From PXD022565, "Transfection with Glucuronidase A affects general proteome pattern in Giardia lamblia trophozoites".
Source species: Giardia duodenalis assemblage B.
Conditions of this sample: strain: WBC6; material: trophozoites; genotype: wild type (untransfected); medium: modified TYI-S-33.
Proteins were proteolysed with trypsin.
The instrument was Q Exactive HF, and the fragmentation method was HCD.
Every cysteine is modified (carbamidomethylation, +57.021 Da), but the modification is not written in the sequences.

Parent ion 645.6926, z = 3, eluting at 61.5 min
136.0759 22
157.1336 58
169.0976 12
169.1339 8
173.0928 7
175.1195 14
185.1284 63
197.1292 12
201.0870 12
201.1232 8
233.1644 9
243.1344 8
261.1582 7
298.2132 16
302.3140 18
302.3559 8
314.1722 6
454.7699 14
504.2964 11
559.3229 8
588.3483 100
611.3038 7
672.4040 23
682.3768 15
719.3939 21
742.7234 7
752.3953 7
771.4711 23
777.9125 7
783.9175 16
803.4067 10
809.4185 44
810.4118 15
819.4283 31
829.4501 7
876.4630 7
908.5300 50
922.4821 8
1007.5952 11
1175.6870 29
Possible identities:
1) ALIAEFDPAVHVLEAALR - high
Elemental formula: C89H143N23O25
Calculated mass: 1934.0625 Da
Explained intensity: 70%
Peaks accounted for:
m/z 175.1195: y1
m/z 559.3229: y5
m/z 672.4040: y6
m/z 771.4711: y7
m/z 908.5300: y8
m/z 454.7699: y8 2+
m/z 1007.5952: y9
m/z 504.2964: y9 2+
m/z 1175.6870: y11
m/z 588.3483: y11 2+
m/z 719.3939: y13 2+
m/z 783.9175: y14 2+
m/z 819.4283: y15 2+
m/z 185.1284: b2
m/z 298.2132: b3
m/z 157.1336: a2
m/z 169.0976: PA internal
m/z 173.0928: AE-CO internal
m/z 201.0870: AE internal
m/z 243.1344: LE internal
m/z 314.1722: IAE internal